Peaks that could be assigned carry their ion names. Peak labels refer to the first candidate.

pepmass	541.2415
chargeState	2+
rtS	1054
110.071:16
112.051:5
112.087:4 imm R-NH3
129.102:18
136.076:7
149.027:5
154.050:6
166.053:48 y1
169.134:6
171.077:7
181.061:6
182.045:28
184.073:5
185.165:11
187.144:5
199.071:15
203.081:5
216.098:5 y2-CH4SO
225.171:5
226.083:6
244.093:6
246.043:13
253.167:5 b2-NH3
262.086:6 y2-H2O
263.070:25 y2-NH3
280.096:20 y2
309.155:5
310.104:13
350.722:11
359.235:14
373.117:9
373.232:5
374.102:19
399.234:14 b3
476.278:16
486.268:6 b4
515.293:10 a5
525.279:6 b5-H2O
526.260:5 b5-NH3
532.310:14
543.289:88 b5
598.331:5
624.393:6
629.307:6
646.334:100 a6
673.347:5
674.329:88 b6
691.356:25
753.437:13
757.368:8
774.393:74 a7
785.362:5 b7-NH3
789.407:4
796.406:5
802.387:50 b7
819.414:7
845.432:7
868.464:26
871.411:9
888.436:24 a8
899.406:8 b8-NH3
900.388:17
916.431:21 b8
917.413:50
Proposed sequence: RLESGMQNM[+15.9949]
Estimated confidence: 0.99
Could also be: none found
Formula: C41H72N14O16S2; Intensity explained: 56%

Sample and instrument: Biological source: Homo sapiens. Experimental condition: material: lung tumor tissue; clinical group: non-small cell lung carcinoma; extract: MHC class I immunoprecipitation (W6/32), eluted peptides. The peptides under study were measured in the absence of a protease digestion step. The instrument was orbitrap.